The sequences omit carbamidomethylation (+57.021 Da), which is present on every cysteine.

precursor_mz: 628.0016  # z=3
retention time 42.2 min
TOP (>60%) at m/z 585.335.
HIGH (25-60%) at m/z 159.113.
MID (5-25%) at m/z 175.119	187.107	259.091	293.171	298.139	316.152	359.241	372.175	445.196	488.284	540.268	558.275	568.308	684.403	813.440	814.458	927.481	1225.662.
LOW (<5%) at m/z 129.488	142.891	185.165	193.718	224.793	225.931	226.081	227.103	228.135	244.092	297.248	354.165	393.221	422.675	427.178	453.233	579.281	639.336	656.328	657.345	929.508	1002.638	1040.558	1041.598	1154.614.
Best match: SVEELVANLNEVPEAIR
Match confidence: 0.99
Formula: C81H136N22O29
Calculated monoisotopic mass: 1880.9844 Da
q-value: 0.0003
Observed mass: 1880.983 Da
Order not shown by the fragments: S1-V2, A15-I16
Annotation:
| m/z | ion |
|---|---|
| 159.11 | a2 |
| 175.12 | y1 |
| 187.11 | b2 |
| 226.08 | int. NE-H2O |
| 227.10 | int. PE |
| 228.14 | int. NL |
| 244.09 | int. NE |
| 259.09 | int. EE |
| 293.17 | y5++ |
| 298.14 | b3-H2O |
| 316.15 | b3 |
| 354.17 | int. EEL-H2O |
| 359.24 | y3 |
| 372.18 | int. EEL |
| 427.18 | b4-H2O |
| 445.20 | b4 |
| 488.28 | y4 |
| 540.27 | b5-H2O |
| 558.28 | b5 |
| 568.31 | y5-NH3 |
| 585.34 | y5 |
| 639.34 | b6-H2O |
| 657.35 | b6 |
| 684.40 | y6 |
| 813.44 | y7 |
| 927.48 | y8 |
| 1040.56 | y9 |
| 1154.61 | y10 |
| 1225.66 | y11 |

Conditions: Proteins were digested with trypsin. MS instrument: Q Exactive HF | fragmentation: HCD.